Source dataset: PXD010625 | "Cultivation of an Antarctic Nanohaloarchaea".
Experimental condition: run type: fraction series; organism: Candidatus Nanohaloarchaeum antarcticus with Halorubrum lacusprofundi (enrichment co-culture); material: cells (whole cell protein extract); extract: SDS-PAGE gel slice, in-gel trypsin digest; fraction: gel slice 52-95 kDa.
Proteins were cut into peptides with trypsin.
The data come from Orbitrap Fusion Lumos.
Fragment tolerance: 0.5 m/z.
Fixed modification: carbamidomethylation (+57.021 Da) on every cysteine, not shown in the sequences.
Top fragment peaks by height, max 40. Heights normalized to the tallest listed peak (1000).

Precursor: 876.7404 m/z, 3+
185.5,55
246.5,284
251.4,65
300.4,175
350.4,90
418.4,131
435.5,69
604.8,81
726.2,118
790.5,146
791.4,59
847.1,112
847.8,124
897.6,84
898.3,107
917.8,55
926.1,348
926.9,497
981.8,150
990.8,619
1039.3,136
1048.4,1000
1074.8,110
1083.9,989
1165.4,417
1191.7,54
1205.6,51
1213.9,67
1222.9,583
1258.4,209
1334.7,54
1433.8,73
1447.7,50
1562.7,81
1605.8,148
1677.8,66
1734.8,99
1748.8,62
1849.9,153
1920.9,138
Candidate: LADYADEGTIELEYVGERADGDAR
Est. probability: 99%
Elemental formula: C111H170N30O44
Mass error: +0.2 ppm
Bond coverage: 13 of 23
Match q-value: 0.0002
Order not fixed by the main ion series: L12-D20, G21-D22, A23-R24
Matched peaks: y2 +AR at 246.5 | y4 +GD at 418.4 | y13++ at 726.2 | y14++ +E at 790.5 | y15++ +I at 847.1 | y16++ +T at 897.6 | y17++ +G at 926.1 | y18++ +E at 990.8 | y19++ +D at 1048.4 | y20++ +A at 1083.9 | y21++ +Y at 1165.4 | y22++ +D at 1222.9 | y23++ +A at 1258.4 | b2 +LA at 185.5 | b3 +D at 300.4 | y11-NH3 at 1191.7 | y13-NH3 at 1433.8 | y14-NH3 at 1562.7 | y18-H2O++ at 981.8 | y19-H2O++ at 1039.3 | y20-H2O++ at 1074.8 | y22-H2O++ at 1213.9 | a4 at 435.5